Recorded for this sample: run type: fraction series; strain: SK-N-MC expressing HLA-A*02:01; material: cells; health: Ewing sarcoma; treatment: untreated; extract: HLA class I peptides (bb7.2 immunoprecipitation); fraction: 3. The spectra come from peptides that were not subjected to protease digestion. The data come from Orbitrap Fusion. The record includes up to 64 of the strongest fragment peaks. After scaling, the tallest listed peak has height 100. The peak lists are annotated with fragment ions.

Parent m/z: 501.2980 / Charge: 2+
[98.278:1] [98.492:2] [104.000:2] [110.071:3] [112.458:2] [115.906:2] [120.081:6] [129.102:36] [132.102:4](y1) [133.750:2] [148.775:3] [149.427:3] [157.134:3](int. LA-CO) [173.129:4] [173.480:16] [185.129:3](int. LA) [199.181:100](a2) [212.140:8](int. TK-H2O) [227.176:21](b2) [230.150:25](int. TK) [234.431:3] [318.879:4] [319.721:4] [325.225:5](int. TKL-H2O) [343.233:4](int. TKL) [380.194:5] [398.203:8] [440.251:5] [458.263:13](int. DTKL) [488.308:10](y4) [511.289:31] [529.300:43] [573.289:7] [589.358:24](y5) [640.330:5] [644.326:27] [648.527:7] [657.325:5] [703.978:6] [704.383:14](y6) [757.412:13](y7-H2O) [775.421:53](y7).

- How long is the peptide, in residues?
  A total of 9 residues.

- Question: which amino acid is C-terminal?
  That is leucine or isoleucine (L/I).

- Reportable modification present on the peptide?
  None to report.

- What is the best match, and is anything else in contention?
  - LLADTKLDL [98%]

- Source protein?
  DNA-dependent protein kinase catalytic subunit (PRKDC, P78527), residues 1678 to 1686.

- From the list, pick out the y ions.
  y1, y4, y5, y6 and y7.

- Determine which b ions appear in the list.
  b2.

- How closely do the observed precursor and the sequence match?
  Expected m/z 501.2975; deviation +1.0 ppm.